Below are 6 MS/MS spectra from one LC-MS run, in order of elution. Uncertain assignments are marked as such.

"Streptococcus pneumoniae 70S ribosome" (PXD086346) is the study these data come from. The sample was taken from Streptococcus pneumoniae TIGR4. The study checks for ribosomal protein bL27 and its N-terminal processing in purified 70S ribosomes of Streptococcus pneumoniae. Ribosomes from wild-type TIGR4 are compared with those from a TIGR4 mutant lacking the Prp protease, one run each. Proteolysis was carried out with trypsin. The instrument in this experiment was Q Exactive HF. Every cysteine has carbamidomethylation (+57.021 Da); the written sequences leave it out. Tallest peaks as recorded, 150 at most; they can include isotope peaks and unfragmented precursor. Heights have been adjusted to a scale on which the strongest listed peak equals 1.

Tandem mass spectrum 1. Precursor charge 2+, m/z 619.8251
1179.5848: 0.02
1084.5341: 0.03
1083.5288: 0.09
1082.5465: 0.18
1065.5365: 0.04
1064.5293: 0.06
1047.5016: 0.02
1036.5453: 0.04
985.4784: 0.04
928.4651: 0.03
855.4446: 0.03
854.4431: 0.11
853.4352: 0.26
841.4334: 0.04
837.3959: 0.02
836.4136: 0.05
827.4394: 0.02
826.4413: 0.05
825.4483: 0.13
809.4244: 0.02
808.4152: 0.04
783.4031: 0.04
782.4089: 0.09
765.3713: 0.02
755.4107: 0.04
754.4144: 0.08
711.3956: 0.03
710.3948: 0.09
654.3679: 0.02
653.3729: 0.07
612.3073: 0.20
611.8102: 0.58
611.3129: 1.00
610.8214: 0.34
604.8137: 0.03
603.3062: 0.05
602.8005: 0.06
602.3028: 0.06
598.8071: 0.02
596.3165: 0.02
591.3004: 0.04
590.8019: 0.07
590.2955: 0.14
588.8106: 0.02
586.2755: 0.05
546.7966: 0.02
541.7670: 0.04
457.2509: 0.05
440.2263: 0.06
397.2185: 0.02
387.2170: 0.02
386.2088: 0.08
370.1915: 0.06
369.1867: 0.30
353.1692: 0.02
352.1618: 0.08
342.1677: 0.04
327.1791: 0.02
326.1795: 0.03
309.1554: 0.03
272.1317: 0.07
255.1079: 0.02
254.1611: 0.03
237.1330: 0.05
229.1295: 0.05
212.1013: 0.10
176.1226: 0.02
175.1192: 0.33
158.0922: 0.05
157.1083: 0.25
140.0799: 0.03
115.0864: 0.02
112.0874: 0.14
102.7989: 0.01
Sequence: RPGSMGPVAPNR - 0.99
Molecular formula: C51H87N19O15S
Calculated mass: 1237.6350 Da
Share of listed intensity explained: 75%
Source protein: Large ribosomal subunit protein uL3 (rplC, Q97SV5)
Protein positions: 140-151
Protein's organism: Streptococcus pneumoniae
Observed mass: 1237.636 Da
Order not shown by the fragments: P10-N11
Annotation: 112.0874 [imm R-NH3]; 157.1083 [y1-H2O]; 158.0922 [y1-NH3]; 175.1192 [y1]; 176.1226 [y1 iso1]; 212.1013 [int(PN)]; 237.1330 [b2-NH3]; 254.1611 [b2]; 272.1317 [y2-NH3]; 342.1677 [b7^2]; 369.1867 [y3-NH3]; 370.1915 [y3-NH3 iso1]; 386.2088 [y3]; 440.2263 [y4-NH3]; 457.2509 [y4]; 541.7670 [y11^2]; 586.2755 [b6]; 610.8214 [precursor-H2O^2]; 611.3129 [precursor-NH3^2]; 611.8102 [precursor-NH3^2 iso1]; 612.3073 [precursor-NH3^2 iso2]; 653.3729 [y6]; 710.3948 [y7]; 711.3956 [y7 iso1]; 765.3713 [b8-NH3]; 836.4136 [b9-NH3]; 841.4334 [y8]; 853.4352 [b9]; 854.4431 [b9 iso1]; 855.4446 [b9 iso2]; 928.4651 [y9]; 985.4784 [y10]; 1047.5016 [b11-NH3]; 1064.5293 [b11]; 1065.5365 [b11 iso1]; 1082.5465 [y11]

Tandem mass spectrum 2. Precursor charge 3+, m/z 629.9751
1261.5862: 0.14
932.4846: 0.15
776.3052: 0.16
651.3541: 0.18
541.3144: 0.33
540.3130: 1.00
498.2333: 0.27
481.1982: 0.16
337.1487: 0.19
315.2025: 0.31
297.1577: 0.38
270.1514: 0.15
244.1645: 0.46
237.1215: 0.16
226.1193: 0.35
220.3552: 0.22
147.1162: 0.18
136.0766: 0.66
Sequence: NPSQAVTEETYQPQAPK - 0.90
Molecular formula: C81H126N22O30
Calculated mass: 1886.9010 Da
Share of listed intensity explained: 75%
Source protein: Serine/threonine-protein kinase StkP (stkP, Q97PA9)
Protein positions: 321-337
Protein's organism: Streptococcus pneumoniae
Observed mass: 1886.903 Da
Order not shown by the fragments: N1-A5, V6-E9, T10-Q12, P13-Q14, P16-K17
Annotation: 136.0766 [imm Y]; 226.1193 [int(QP)]; 244.1645 [y2]; 297.1577 [int(PQA)]; 315.2025 [y3]; 481.1982 [b5-NH3]; 498.2333 [b5]; 540.3130 [y5]; 541.3144 [y5 iso1]; 932.4846 [y8]

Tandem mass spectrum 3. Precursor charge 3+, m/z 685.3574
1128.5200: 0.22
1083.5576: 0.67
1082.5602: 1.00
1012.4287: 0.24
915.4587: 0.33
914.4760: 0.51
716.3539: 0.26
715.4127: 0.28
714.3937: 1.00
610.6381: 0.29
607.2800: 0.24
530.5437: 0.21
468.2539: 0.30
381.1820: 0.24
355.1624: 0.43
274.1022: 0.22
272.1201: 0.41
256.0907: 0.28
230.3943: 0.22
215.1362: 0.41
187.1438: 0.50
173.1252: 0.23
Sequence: VGDTVTLATNPAAEPLHGYK - 0.60; else something else - 0.40
Observed mass: 2053.050 Da
Annotation: 256.0907 [int(GDT-H2O)]; 272.1201 [b3]; 274.1022 [int(GDT)]; 355.1624 [b4-H2O]; 714.3937 [y6]; 914.4760 [y8]; 1082.5602 [y10]; 1083.5576 [y10 iso1]

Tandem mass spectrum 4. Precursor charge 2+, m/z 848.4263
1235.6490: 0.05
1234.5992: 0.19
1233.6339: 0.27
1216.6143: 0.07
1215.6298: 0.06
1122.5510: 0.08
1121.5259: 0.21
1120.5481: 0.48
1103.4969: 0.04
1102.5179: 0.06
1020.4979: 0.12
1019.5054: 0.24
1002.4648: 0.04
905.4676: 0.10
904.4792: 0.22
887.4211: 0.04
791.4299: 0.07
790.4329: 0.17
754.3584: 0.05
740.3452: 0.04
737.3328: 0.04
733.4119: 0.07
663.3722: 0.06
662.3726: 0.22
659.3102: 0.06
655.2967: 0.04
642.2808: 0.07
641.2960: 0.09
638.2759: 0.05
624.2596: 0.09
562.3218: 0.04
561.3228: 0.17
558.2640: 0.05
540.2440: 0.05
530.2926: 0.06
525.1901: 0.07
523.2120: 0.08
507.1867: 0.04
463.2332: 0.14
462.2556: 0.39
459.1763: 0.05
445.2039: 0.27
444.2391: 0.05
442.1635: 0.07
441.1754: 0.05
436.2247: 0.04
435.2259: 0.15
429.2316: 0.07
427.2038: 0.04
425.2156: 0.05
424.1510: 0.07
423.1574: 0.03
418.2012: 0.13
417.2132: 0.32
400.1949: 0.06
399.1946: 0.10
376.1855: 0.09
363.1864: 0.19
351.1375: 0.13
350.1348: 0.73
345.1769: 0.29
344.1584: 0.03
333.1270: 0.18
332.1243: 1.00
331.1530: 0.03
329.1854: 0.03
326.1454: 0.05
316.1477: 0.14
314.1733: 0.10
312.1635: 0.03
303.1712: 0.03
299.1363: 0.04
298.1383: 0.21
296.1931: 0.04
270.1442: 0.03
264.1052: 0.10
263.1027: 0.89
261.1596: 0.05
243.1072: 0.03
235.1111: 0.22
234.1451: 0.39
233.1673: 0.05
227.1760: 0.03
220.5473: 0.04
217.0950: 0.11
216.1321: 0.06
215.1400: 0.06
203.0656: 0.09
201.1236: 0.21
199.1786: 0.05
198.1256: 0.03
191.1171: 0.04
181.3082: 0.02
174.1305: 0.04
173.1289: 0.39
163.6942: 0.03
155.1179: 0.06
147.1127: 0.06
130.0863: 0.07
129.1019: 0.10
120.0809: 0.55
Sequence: FDSILTDNGATVVESK - 0.99
Molecular formula: C73H118N18O28
Calculated mass: 1694.8363 Da
Share of listed intensity explained: 68%
Source protein: Small ribosomal subunit protein bS6 (rpsF, P66602)
Protein positions: 26-41
Protein's organism: Streptococcus pneumoniae
Observed mass: 1694.838 Da
Order not shown by the fragments: F1-D2
Annotation: 120.0809 [imm F]; 129.1019 [y1-H2O]; 130.0863 [y1-NH3]; 147.1127 [y1]; 173.1289 [int(SI-CO)]; 174.1305 [int(SI-CO) iso1]; 199.1786 [int(IL-CO)]; 201.1236 [int(SI)]; 203.0656 [int(DS)]; 215.1400 [int(LT)]; 216.1321 [y2-H2O]; 227.1760 [int(IL)]; 234.1451 [y2]; 235.1111 [a2]; 243.1072 [int(NGA)]; 263.1027 [b2]; 264.1052 [b2 iso1]; 332.1243 [b3-H2O]; 333.1270 [b3-H2O iso1]; 344.1584 [int(NGAT)]; 345.1769 [y3-H2O]; 350.1348 [b3]; 351.1375 [b3 iso1]; 363.1864 [y3]; 429.2316 [int(DSIL)]; 445.2039 [b4-H2O]; 462.2556 [y4]; 561.3228 [y5]; 562.3218 [y5 iso1]; 662.3726 [y6]; 663.3722 [y6 iso1]; 733.4119 [y7]; 790.4329 [y8]; 791.4299 [y8 iso1]; 904.4792 [y9]; 1002.4648 [y10-NH3]; 1019.5054 [y10]; 1120.5481 [y11]; 1215.6298 [y12-H2O]; 1216.6143 [y12-NH3]; 1233.6339 [y12]; 1234.5992 [b12]

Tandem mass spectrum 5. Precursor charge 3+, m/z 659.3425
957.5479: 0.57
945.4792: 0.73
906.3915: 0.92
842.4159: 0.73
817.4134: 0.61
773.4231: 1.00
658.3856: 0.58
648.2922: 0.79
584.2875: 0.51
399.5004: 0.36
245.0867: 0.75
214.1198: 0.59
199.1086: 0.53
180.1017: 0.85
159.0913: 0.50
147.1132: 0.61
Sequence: AFKPDTIIALGGGSPM(ox)DAAK - 0.90
Molecular formula: C87H142N22O28S
Calculated mass: 1975.0085 Da
Share of listed intensity explained: 42%
Source protein: Aldehyde-alcohol dehydrogenase (adhE, A0A0H2URT2)
Protein positions: 549-568
Protein's organism: Streptococcus pneumoniae
Observed mass: 1975.006 Da
Order not shown by the fragments: A1-I7, I8-A9, G11-S14, P15-A19
Annotation: 147.1132 [y1]; 214.1198 [b4-NH3^2]; 648.2922 [y6]; 773.4231 [b7]; 906.3915 [y10]; 957.5479 [b9]

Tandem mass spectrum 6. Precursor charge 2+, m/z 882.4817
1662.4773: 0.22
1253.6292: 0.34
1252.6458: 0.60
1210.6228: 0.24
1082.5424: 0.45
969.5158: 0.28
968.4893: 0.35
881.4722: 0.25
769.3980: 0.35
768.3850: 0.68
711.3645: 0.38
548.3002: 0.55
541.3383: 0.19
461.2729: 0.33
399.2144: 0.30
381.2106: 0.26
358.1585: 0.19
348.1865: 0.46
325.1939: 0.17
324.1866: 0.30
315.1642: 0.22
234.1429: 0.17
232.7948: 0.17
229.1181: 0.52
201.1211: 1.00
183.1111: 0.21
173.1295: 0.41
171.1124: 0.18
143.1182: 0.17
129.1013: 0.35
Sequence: EVLGLGLNSLGYSLNSK - 0.99
Molecular formula: C78H130N20O26
Calculated mass: 1762.9465 Da
Share of listed intensity explained: 64%
Source protein: Spermidine/putrescine ABC transporter, spermidine/putrescine-binding protein (potD, A0A0H2UQH7)
Protein positions: 177-193
Protein's organism: Streptococcus pneumoniae
Observed mass: 1762.949 Da
Order not shown by the fragments: E1-V2, L3-L5, G6-L7, N8-L10, S16-K17
Annotation: 129.1013 [y1-H2O]; 143.1182 [int(LG-CO)]; 171.1124 [int(LG)]; 201.1211 [a2]; 229.1181 [b2]; 234.1429 [y2]; 315.1642 [int(LNS)]; 324.1866 [b3-H2O]; 348.1865 [y3]; 381.2106 [b4-H2O]; 461.2729 [y4]; 548.3002 [y5]; 711.3645 [y6]; 768.3850 [y7]; 1082.5424 [y10]; 1252.6458 [y12]